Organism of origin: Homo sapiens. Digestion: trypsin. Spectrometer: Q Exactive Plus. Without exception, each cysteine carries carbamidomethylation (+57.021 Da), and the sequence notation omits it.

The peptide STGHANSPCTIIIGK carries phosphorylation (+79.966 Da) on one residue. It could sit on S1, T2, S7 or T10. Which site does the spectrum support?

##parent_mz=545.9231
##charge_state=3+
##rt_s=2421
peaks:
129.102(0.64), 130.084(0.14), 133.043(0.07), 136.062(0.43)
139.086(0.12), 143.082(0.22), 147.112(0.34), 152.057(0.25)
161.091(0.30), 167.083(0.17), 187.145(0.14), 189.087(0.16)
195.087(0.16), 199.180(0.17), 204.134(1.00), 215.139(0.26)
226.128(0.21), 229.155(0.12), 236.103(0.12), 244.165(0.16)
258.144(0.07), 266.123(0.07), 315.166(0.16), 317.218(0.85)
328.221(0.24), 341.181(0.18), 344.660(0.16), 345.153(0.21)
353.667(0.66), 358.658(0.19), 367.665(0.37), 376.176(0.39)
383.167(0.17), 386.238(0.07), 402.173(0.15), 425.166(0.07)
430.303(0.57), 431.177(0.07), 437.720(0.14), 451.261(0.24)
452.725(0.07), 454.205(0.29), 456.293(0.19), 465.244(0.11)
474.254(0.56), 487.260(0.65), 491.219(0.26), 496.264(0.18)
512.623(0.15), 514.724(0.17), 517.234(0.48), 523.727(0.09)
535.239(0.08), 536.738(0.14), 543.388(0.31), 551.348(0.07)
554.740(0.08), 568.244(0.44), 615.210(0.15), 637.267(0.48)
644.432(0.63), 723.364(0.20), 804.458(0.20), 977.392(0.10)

S7 fits y8++ at 451.261, y6 at 644.432 and y7 at 804.458; the alternative, T10, fails to. Checked against b4 at 383.167, b5 at 454.205 and b6 at 568.244: S7 fits, no fit for T2. A modification at S7 accounts for b4 at 383.167, b5 at 454.205 and b6 at 568.244, whereas one at S1 does not. STGHANS[+79.9663]PCTIIIGK, modified at S7.

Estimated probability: 0.99
Marked peaks:
- y1-H2O, 129.102
- y1-NH3, 130.084
- C(cam) immonium, 133.043
- y1, 147.112
- a2, 161.091
- int TI-CO, 187.145
- b2, 189.087
- int GH, 195.087
- y2, 204.134
- int TI, 215.139
- int GHA, 266.123
- y3, 317.218
- int TII, 328.221
- b8-H3PO4++, 367.665
- b4, 383.167
- y4, 430.303
- y8++, 451.261
- b5, 454.205
- y5, 543.388
- b11-H3PO4++, 554.740
- b6, 568.244
- b7-H3PO4, 637.267
- y6, 644.432
- y7, 804.458